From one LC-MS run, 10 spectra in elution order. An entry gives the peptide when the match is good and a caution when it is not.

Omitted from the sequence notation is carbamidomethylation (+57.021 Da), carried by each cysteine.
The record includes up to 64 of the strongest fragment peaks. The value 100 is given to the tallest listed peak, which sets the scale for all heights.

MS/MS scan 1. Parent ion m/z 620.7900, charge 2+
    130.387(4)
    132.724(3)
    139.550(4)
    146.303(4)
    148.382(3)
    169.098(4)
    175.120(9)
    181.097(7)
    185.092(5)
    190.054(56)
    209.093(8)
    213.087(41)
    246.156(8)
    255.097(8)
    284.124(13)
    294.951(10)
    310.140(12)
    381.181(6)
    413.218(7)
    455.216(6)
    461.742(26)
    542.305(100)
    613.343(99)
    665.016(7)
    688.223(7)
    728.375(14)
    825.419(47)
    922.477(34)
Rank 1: (+42.01)-M(+15.99)EPPDAPAQAR
P(correct): 0.90
PTMs: acetylation on the N-terminus and oxidation on M1
Error: +8.1 ppm
Matched intensity: 88%
Protein: Basal cell adhesion molecule (BCAM, P50895)
Organism: Homo sapiens
What each peak is: 169.10 -> internal AP, 175.12 -> y1, 185.09 -> internal PD-CO, 190.05 -> b1, 213.09 -> internal PD, 246.16 -> y2, 255.10 -> b2-CH4SO, 284.12 -> internal PDA, 310.14 -> internal PPD, 381.18 -> internal PPDA, 413.22 -> y8^2+, 461.74 -> y9^2+, 542.31 -> y5, 613.34 -> y6, 728.38 -> y7, 825.42 -> y8, 922.48 -> y9

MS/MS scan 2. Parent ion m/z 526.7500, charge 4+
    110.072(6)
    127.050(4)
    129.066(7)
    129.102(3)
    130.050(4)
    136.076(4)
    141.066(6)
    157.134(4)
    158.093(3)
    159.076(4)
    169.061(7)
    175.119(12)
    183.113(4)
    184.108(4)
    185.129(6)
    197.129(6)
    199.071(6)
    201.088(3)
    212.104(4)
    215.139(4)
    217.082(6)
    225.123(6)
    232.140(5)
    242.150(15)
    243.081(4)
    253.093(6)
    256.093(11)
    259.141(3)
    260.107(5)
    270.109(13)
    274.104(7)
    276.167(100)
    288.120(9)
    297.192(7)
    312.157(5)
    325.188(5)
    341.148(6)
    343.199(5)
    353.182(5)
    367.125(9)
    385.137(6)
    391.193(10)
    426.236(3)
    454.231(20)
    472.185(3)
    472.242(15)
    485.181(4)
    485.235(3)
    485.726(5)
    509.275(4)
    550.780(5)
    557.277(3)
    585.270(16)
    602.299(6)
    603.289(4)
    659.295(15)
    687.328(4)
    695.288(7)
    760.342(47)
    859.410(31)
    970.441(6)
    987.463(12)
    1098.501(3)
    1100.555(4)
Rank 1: LASAEMQGSELQVTMHDTR
P(correct): 0.99
PTMs: none
Error: -0.8 ppm
Matched intensity: 76%
Protein: Basal cell adhesion molecule (BCAM, P50895)
Organism: Homo sapiens
What each peak is: 110.07 -> imm(H), 141.07 -> internal AS-H2O, 157.13 -> a2, 158.09 -> y1-NH3, 159.08 -> internal AS, 175.12 -> y1, 185.13 -> b2, 199.07 -> internal SE-H2O, 201.09 -> internal AE, 217.08 -> internal SE, 242.15 -> internal LQ, 253.09 -> internal HD, 256.09 -> internal GSE-H2O, 259.14 -> y2-NH3, 260.11 -> internal MQ, 270.11 -> internal SAE-H2O, 274.10 -> internal GSE, 276.17 -> y2, 288.12 -> internal SAE, 325.19 -> b4-H2O, 343.20 -> b4, 391.19 -> y3, 454.23 -> b5-H2O, 472.24 -> b5, 485.18 -> internal TMHD, 485.24 -> y8-H2O^2+, 485.73 -> y8-NH3^2+, 550.78 -> y9^2+, 585.27 -> b6-H2O, 659.30 -> y5, 687.33 -> y12^2+, 760.34 -> y6, 859.41 -> y7, 970.44 -> y8-NH3, 987.46 -> y8, 1100.56 -> y9

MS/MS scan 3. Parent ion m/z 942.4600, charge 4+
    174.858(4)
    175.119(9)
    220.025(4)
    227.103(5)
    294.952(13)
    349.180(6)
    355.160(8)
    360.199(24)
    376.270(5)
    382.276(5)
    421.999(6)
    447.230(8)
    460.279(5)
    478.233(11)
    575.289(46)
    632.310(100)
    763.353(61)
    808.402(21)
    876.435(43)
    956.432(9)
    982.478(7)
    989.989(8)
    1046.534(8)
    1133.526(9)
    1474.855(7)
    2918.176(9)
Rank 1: (-17.03)-QRREKGAPPPGEPGLSHSGSEQPEQTGLLMGGASGGAR
P(correct): 0.60
Next best: another sequence or form (0.40)
What each peak is: 175.12 -> y1, 227.10 -> internal EP, 355.16 -> internal EQP, 360.20 -> y4, 447.23 -> y5, 478.23 -> internal PPPGE, 575.29 -> y7, 632.31 -> y8, 763.35 -> y9, 876.44 -> y10, 1046.53 -> y12

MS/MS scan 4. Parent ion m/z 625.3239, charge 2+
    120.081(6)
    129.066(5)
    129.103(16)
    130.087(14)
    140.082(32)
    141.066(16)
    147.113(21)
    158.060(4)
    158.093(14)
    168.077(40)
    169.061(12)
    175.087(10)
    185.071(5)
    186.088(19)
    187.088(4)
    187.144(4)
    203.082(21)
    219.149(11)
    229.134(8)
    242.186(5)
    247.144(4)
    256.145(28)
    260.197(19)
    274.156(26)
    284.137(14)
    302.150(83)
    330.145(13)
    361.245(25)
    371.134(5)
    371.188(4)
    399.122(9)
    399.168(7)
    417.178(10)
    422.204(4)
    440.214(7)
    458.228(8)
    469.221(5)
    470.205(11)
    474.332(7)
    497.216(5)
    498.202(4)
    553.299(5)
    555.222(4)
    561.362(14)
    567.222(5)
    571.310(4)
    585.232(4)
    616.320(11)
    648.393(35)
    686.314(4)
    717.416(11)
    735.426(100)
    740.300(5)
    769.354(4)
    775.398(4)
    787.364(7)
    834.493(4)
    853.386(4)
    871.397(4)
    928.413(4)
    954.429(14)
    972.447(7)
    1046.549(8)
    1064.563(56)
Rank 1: (+43.01)-Q(+0.98)GWVSSSLTLK
P(correct): 0.99
PTMs: carbamylation on the N-terminus and deamidation on Q1
Error: -1.4 ppm
Matched intensity: 35%
Protein: Basal cell adhesion molecule (BCAM, P50895)
Organism: Homo sapiens
What each peak is: 129.10 -> y1-H2O, 130.09 -> y1-NH3, 147.11 -> y1, 242.19 -> y2-H2O, 260.20 -> y2, 361.25 -> y3, 474.33 -> y4, 497.22 -> b4-H2O, 498.20 -> b4-NH3, 561.36 -> y5, 585.23 -> b5-NH3, 616.32 -> prec-H2O^2+, 648.39 -> y6, 717.42 -> y7-H2O, 735.43 -> y7, 834.49 -> y8, 871.40 -> b8-H2O, 972.45 -> b9-H2O

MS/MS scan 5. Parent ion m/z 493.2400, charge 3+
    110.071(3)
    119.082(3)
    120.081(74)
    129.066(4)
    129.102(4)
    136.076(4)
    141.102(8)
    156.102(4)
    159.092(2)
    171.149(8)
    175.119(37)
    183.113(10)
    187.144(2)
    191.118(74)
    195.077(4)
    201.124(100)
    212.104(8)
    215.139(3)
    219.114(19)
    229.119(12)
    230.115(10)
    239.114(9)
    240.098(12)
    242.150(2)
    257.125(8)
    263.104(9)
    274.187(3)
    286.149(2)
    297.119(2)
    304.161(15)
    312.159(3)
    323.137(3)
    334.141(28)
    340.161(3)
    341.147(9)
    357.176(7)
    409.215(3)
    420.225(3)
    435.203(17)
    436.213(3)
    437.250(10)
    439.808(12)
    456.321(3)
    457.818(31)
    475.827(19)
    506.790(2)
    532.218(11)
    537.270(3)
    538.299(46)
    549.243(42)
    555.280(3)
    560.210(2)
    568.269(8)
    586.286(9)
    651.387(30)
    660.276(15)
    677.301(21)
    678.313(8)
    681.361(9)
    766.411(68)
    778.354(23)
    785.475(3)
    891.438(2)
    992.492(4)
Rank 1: DIQQTLTQNMER selected as M+1
P(correct): 0.90
PTMs: none
Matched intensity: 36%
Protein: Exportin-5 (XPO5, Q9HAV4)
Organism: Homo sapiens
What each peak is: 175.12 -> y1, 201.12 -> a2, 229.12 -> b2, 286.15 -> y2-H2O, 304.16 -> y2, 357.18 -> b3, 435.20 -> y3, 532.22 -> y4-NH3, 549.24 -> y4, 568.27 -> b5-H2O, 586.29 -> b5, 660.28 -> y5-NH3, 677.30 -> y5, 681.36 -> b6-H2O, 778.35 -> y6, 891.44 -> y7, 992.49 -> y8

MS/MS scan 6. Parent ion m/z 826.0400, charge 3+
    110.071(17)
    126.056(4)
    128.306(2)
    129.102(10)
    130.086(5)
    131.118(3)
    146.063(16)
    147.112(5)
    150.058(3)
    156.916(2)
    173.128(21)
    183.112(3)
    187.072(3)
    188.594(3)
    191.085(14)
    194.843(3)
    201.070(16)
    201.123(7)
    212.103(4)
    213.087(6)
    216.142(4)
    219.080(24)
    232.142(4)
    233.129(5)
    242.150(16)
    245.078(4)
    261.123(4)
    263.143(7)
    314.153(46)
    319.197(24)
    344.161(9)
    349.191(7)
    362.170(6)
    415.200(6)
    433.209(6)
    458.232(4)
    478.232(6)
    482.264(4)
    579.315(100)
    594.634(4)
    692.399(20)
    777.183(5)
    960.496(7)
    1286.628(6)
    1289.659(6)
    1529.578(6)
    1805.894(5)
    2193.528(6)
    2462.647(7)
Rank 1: MSLQ(+0.98)TDEDEHSIEMHLPYTAK
P(correct): 0.70
Next best: MSLQTDEDEHSIEMHLPYTAK selected as M+1 (0.15)
The extra dalton could be deamidation or an isotope peak.
Protein: Protein MEMO1 (MEMO1, Q9Y316)
Organism: Homo sapiens
What each peak is (first sequence): 110.07 -> imm(H), 129.10 -> y1-H2O, 130.09 -> y1-NH3, 147.11 -> y1, 191.09 -> a2, 201.07 -> b2-H2O, 201.12 -> y2-NH3, 219.08 -> b2, 233.13 -> internal PY-CO, 245.08 -> internal DE, 261.12 -> internal PY, 314.15 -> b3-H2O, 319.20 -> y3, 344.16 -> internal PYT-H2O, 362.17 -> internal PYT, 433.21 -> internal PYTA, 482.26 -> y4, 579.32 -> y5, 692.40 -> y6, 960.50 -> y8, 1289.66 -> y11

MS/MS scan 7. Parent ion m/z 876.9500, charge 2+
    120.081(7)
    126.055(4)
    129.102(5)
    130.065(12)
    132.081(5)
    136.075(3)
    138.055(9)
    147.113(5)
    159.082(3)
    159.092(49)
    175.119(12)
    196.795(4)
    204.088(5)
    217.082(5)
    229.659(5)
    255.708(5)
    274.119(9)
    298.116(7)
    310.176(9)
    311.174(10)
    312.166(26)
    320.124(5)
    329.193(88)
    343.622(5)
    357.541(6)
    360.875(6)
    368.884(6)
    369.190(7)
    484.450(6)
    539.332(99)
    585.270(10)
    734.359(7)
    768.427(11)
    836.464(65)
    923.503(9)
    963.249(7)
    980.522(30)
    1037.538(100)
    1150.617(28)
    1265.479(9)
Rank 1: LSWSQ(+0.98)LGGSPAEPIPGR
P(correct): 0.98
PTMs: deamidation on Q5
Error: +0.7 ppm
Matched intensity: 76%
Protein: Basal cell adhesion molecule (BCAM, P50895)
Organism: Homo sapiens
What each peak is: 159.09 -> imm(W), 175.12 -> y1, 217.08 -> internal SQ(+0.98), 274.12 -> internal SW, 312.17 -> y3-NH3, 329.19 -> y3, 369.19 -> b3-H2O, 539.33 -> y5, 585.27 -> b5-H2O, 836.46 -> y8, 923.50 -> y9, 980.52 -> y10, 1037.54 -> y11, 1150.62 -> y12

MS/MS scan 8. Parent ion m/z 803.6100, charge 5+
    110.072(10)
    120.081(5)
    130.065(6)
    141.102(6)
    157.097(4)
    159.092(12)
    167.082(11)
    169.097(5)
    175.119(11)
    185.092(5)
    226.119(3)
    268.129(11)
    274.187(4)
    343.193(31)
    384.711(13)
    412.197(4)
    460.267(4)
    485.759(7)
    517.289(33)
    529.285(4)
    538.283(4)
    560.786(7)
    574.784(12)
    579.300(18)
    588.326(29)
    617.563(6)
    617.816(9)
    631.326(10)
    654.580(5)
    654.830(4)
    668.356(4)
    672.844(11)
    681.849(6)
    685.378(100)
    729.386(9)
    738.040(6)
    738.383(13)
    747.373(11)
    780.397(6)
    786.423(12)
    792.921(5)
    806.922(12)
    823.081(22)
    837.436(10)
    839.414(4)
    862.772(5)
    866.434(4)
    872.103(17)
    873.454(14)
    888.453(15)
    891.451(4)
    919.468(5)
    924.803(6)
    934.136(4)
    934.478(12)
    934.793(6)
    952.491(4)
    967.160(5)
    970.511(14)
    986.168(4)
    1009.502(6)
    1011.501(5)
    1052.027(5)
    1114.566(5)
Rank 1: HGRLDSPTFHLTLHYPTEHVQFWVGSPSTPAGWVR selected as M+1
P(correct): 0.90
PTMs: none
Matched intensity: 81%
Protein: Basal cell adhesion molecule (BCAM, P50895)
Organism: Homo sapiens
What each peak is: 110.07 -> imm(H), 120.08 -> imm(F), 141.10 -> internal PA-CO, 157.10 -> internal VG, 159.09 -> imm(W), 167.08 -> internal SP-H2O, 169.10 -> internal PA, 175.12 -> y1, 185.09 -> internal SP, 226.12 -> internal PAG, 274.19 -> y2, 343.19 -> y6^2+, 384.71 -> y7-H2O^2+, 412.20 -> internal PAGW, 460.27 -> y3, 485.76 -> y9^2+, 517.29 -> y4, 538.28 -> b14^3+, 574.78 -> b10^2+, 579.30 -> b5, 588.33 -> y5, 631.33 -> b11^2+, 668.36 -> y6-NH3, 672.84 -> b12-H2O^2+, 681.85 -> b12^2+, 685.38 -> y6, 729.39 -> b13-H2O^2+, 747.37 -> b19^3+, 780.40 -> b20^3+, 786.42 -> y7, 806.92 -> b14^2+, 823.08 -> b21^3+, 872.10 -> b22^3+, 873.45 -> y8, 888.45 -> b15^2+, 934.14 -> b23^3+, 934.48 -> b23^3+ M+1, 967.16 -> b24^3+, 970.51 -> y9, 986.17 -> b25^3+, 1011.50 -> b9, 1052.03 -> b18^2+, 1114.57 -> y11

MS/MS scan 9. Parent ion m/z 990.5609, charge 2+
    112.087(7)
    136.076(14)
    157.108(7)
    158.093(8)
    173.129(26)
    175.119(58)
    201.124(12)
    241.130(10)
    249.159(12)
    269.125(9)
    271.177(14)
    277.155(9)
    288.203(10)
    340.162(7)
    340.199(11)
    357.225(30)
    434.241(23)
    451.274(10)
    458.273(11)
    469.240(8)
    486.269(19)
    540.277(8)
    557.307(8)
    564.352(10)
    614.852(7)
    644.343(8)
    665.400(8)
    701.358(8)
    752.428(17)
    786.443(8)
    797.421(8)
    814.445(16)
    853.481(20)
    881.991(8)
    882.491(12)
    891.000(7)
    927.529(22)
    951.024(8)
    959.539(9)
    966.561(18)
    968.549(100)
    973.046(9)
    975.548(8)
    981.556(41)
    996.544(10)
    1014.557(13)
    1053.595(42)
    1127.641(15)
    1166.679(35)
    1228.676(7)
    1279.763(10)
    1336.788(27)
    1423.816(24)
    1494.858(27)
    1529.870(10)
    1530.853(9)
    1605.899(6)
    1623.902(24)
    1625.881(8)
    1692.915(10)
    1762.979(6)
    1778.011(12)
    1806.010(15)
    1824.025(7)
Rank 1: TVREASGLLSLTSTLYLR
P(correct): 0.99
PTMs: none
Error: +1.1 ppm
Matched intensity: 80%
Protein: Basal cell adhesion molecule (BCAM, P50895)
Organism: Homo sapiens
What each peak is: 112.09 -> imm(R-NH3), 136.08 -> imm(Y), 157.11 -> y1-H2O, 158.09 -> y1-NH3, 173.13 -> a2, 175.12 -> y1, 201.12 -> b2, 249.16 -> internal LY-CO, 271.18 -> y2-NH3, 277.16 -> internal LY, 288.20 -> y2, 340.20 -> b3-NH3, 357.23 -> b3, 434.24 -> y3-NH3, 451.27 -> y3, 458.27 -> a4, 469.24 -> b4-NH3, 486.27 -> b4, 540.28 -> b5-NH3, 557.31 -> b5, 564.35 -> y4, 614.85 -> b12^2+, 644.34 -> b6, 665.40 -> y5, 701.36 -> b7, 752.43 -> y6, 797.42 -> b8-NH3, 814.45 -> b8, 853.48 -> y7, 881.99 -> y16-NH3^2+, 882.49 -> y16-NH3^2+ M+1, 927.53 -> b9, 966.56 -> y8, 981.56 -> prec-H2O^2+, 996.54 -> b10-H2O, 1014.56 -> b10, 1053.60 -> y9, 1127.64 -> b11, 1166.68 -> y10, 1228.68 -> b12, 1279.76 -> y11, 1336.79 -> y12, 1423.82 -> y13, 1494.86 -> y14, 1529.87 -> b15, 1605.90 -> y15-H2O, 1623.90 -> y15, 1692.92 -> b16, 1762.98 -> y16-NH3, 1778.01 -> a17, 1806.01 -> b17

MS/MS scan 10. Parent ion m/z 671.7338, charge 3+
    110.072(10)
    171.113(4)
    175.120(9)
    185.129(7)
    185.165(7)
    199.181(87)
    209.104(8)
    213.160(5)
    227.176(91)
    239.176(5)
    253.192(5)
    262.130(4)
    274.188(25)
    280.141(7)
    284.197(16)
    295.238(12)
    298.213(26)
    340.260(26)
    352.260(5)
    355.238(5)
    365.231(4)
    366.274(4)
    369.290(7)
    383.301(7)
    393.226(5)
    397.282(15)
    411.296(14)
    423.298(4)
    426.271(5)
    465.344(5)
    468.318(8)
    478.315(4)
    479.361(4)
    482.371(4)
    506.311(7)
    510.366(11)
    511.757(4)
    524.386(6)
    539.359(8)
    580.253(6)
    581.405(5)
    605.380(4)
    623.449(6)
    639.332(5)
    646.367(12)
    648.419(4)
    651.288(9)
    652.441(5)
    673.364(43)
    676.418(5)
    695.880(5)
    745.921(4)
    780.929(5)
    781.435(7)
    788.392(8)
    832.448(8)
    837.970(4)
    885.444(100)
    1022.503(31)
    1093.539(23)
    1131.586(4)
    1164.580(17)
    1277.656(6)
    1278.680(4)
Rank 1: LLLLAVLLAAHPDAQAEVR
P(correct): 0.99
PTMs: none
Error: +0.7 ppm
Matched intensity: 77%
Protein: Basal cell adhesion molecule (BCAM, P50895)
Organism: Homo sapiens
What each peak is: 110.07 -> imm(H), 171.11 -> internal AV, 175.12 -> y1, 185.13 -> internal LA, 185.17 -> internal VL-CO, 199.18 -> a2, 209.10 -> internal AH, 213.16 -> internal VL, 227.18 -> b2, 274.19 -> y2, 280.14 -> internal AAH, 284.20 -> internal LAV, 298.21 -> internal LLA, 340.26 -> b3, 393.23 -> internal LAAH, 397.28 -> internal LLAV, 411.30 -> internal LLLA, 511.76 -> y9^2+, 524.39 -> b5, 623.45 -> b6, 639.33 -> y12^2+, 673.36 -> y6, 695.88 -> y13^2+, 780.93 -> y15^2+, 781.44 -> y15^2+ M+1, 788.39 -> y7, 885.44 -> y8, 1022.50 -> y9, 1093.54 -> y10, 1164.58 -> y11, 1277.66 -> y12

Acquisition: The sample originates from Homo sapiens. Proteins were digested with trypsin. How were the ions fragmented? By HCD.